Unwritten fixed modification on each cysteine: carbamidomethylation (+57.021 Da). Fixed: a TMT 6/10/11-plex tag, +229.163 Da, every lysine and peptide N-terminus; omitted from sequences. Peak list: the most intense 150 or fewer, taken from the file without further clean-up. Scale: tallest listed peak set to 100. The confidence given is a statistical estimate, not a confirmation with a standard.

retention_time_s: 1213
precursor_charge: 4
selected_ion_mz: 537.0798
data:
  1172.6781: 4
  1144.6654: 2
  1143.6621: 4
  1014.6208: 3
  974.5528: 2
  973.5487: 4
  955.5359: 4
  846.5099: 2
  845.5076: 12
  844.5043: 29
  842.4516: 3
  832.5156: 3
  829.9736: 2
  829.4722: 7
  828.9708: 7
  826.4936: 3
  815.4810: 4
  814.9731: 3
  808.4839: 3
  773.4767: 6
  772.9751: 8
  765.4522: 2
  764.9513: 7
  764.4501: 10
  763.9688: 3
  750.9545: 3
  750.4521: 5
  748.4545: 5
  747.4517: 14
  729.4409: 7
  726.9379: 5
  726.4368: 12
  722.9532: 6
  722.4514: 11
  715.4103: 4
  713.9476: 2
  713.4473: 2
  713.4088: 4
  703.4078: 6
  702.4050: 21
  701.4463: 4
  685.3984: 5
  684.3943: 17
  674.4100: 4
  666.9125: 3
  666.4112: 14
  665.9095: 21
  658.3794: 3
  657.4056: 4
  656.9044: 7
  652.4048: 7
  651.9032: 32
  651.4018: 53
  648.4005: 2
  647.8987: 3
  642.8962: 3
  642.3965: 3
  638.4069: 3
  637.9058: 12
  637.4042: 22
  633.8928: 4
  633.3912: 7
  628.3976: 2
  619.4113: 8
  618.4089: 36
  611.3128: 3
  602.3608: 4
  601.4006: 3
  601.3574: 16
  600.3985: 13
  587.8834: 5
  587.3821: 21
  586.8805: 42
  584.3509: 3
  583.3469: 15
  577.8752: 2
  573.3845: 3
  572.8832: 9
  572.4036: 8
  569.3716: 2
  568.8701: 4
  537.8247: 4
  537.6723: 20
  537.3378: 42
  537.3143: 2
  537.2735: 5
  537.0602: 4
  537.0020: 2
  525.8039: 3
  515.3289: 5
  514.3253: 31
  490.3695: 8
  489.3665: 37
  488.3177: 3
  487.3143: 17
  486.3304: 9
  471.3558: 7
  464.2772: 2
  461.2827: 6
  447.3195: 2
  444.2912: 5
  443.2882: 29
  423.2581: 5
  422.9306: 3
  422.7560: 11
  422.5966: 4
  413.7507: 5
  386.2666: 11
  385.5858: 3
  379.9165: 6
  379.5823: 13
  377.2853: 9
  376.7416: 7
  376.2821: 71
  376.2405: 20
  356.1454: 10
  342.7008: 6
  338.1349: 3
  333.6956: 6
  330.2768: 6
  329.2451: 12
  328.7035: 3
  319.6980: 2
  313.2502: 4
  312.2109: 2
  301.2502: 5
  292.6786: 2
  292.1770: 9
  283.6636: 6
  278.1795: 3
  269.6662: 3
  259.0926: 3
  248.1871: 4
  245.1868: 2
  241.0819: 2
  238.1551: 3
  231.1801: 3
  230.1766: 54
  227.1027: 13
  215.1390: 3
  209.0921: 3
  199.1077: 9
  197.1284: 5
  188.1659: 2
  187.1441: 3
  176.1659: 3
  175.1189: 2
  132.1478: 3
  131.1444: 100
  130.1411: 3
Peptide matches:
1. VNASTLKEPEEIK | 99%
PTMs: only the fixed ones
Backbone bonds with an ion: 12 of 12
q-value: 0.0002
Measured neutral mass: 2144.290 Da
Order not shown by the fragments: none
Peak annotations:
- 376.2821: y1+
- 489.3665: y2+
- 245.1868: y2++
- 618.4089: y3+
- 747.4517: y4+
- 844.5043: y5+
- 422.7560: y5++
- 973.5487: y6+
- 665.9095: y7++
- 722.4514: y8++
- 772.9751: y9++
- 329.2451: b1+
- 443.2882: b2+
- 514.3253: b3+
- 601.3574: b4+
- 702.4050: b5+
- 815.4810: b6+
- 586.8805: b7++
- 651.4018: b8++
- 764.4501: b10++
- 828.9708: b11++
- 471.3558: y2-H2O+
- 600.3985: y3-H2O+
- 729.4409: y4-H2O+
- 826.4936: y5-H2O+
- 413.7507: y5-H2O++
- 955.5359: y6-H2O+
- 656.9044: y7-H2O++
- 713.4473: y8-H2O++
- 763.9688: y9-H2O++
- 583.3469: b4-H2O+
- 684.3943: b5-H2O+
- 577.8752: b7-H2O++
- 642.3965: b8-H2O++
- 301.2502: a1+
- 486.3304: a3+
- 674.4100: a5+
- 187.1441: int. TL-CO
- 197.1284: int. TL-H2O
- 199.1077: int. EP-CO
- 209.0921: int. EP-H2O
- 215.1390: int. TL
- 227.1027: int. EP
- 241.0819: int. EE-H2O
- 259.0926: int. EE
- 487.3143: int. KE
- 572.4036: int. TLK
- 701.4463: int. TLKE
- 713.4088: int. KEPE
- 130.1411: tag reporter
- 131.1444: tag reporter
- 132.1478: tag reporter 13C
- 377.2853: y1+ 13C
- 423.2581: y5++ 13C
- 444.2912: b2+ 13C
- 488.3177: int. KE 13C
- 490.3695: y2+ 13C
- 515.3289: b3+ 13C
- 584.3509: b4-H2O+ 13C
- 587.3821: b7++ 13C
- 587.8834: b7++ 13C2
- 601.4006: y3-H2O+ 13C
- 602.3608: b4+ 13C
- 619.4113: y3+ 13C
- 642.8962: b8-H2O++ 13C
- 651.9032: b8++ 13C
- 652.4048: b8++ 13C2
- 657.4056: y7-H2O++ 13C
- 666.4112: y7++ 13C
- 666.9125: y7++ 13C2
- 685.3984: b5-H2O+ 13C
- 703.4078: b5+ 13C
- 713.9476: y8-H2O++ 13C
- 722.9532: y8++ 13C
- 748.4545: y4+ 13C
- 764.9513: b10++ 13C
- 765.4522: b10++ 13C2
- 773.4767: y9++ 13C
- 829.4722: b11++ 13C
- 829.9736: b11++ 13C2
- 845.5076: y5+ 13C
- 846.5099: y5+ 13C2
- 974.5528: y6+ 13C

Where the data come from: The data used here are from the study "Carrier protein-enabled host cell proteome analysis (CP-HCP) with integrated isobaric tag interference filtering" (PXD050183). organism=Escherichia coli. The sample: strain: DH5-alpha; material: cell lysate digest; medium: LB broth. Proteins were proteolysed with trypsin. Tandem mass spectra were obtained on Orbitrap Fusion by means of HCD fragmentation.